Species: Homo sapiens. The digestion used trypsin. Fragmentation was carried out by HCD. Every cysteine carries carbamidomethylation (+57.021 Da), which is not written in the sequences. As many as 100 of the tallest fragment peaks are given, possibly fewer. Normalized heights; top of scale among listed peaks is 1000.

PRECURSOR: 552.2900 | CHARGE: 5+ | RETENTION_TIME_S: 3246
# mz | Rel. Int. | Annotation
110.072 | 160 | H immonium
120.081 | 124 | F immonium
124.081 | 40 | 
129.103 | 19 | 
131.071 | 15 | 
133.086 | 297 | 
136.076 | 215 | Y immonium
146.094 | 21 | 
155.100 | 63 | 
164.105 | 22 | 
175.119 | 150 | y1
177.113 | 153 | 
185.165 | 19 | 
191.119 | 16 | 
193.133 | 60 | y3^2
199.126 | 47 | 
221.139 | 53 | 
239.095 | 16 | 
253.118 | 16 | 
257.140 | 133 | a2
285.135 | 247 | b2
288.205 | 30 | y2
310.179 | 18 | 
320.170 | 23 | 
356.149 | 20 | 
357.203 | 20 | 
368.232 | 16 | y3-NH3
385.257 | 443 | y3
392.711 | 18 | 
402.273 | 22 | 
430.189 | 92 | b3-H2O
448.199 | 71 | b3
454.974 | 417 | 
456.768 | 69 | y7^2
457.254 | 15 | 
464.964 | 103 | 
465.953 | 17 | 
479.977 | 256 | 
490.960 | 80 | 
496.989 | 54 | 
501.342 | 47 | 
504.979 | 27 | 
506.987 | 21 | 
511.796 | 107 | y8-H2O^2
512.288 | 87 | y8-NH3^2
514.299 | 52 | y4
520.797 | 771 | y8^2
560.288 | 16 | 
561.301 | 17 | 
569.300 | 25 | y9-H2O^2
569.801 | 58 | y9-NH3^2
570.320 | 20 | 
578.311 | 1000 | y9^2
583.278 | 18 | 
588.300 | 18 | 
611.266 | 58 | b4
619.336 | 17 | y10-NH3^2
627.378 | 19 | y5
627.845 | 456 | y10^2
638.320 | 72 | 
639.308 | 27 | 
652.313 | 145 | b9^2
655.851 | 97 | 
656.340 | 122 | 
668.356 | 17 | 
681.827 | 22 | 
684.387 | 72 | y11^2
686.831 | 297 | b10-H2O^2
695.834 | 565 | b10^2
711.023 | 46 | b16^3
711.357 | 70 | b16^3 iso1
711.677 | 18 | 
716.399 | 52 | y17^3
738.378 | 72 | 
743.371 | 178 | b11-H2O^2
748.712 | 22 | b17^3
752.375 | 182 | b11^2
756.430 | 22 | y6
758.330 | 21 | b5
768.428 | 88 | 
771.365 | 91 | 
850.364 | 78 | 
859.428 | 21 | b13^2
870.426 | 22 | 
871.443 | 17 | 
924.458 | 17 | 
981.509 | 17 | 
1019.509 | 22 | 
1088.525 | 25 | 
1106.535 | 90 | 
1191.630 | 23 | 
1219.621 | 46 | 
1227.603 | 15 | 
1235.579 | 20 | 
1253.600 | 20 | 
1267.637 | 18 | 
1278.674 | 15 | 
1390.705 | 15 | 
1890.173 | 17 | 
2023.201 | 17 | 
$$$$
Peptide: HFYYFIREFSLVDQRELEPLR (prob. 0.99)
Modifications: none | Molecular formula: C130H189N33O34 | Theoretical neutral mass: 2756.4075 Da | Precursor mass error: +2.2 ppm | Protein match: MOB kinase activator 3C (MOB3C, Q70IA8) | Order taken from the database: H1-F2, I6-F9